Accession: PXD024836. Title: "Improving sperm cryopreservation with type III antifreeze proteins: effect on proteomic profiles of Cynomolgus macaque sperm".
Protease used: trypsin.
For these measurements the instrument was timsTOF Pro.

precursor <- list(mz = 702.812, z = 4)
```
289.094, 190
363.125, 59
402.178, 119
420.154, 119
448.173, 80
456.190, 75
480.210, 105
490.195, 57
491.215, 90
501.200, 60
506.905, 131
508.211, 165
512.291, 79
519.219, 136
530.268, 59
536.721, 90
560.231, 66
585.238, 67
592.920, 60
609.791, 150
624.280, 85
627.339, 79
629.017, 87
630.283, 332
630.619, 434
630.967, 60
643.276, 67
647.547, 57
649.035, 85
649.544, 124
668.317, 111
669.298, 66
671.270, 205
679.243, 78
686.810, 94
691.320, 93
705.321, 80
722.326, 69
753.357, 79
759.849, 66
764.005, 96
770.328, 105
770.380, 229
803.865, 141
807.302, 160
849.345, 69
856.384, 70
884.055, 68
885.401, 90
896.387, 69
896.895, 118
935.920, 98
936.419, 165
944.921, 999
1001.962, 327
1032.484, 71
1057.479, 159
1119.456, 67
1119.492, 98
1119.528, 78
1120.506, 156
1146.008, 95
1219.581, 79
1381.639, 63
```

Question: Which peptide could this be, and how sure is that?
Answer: ASGM[Oxidation]GVC[Carbamidomethyl]QLPGESHYVSFDGSNHSIR - almost certain, 99%

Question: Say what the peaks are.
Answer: 512.291 (y(4)), 770.380 (y(7)), 885.401 (y(8)), 1032.484 (y(9)), 1119.492 (y(10)), 609.791 (y(11)^2), 1381.639 (y(12)), 691.320 (y(12)^2), 759.849 (y(13)^2), 506.905 (y(13)^3), 896.387 (y(16)^2), 944.921 (y(17)^2), 630.283 (y(17)^3), 764.005 (y(20)^3), 649.035 (y(23)^4), 884.055 (y(24)^3), 363.125 (b(4)), 420.154 (b(5)), 519.219 (b(6)), 679.243 (b(7)), 807.302 (b(8)), 753.357 (y(7)-17), 935.920 (y(17)-18^2), 936.419 (y(17)-17^2), 501.200 (b(6)-18), 856.384 (b(9)-64), 686.810 (prec-64^4), 289.094 (int. C[Carbamidomethyl]Q), 402.178 (int. C[Carbamidomethyl]QL), 508.211 (int. PGESH), 671.270 (int. PGESHY), 630.619 (y(17)^3 iso1), 896.895 (y(16)^2 iso1)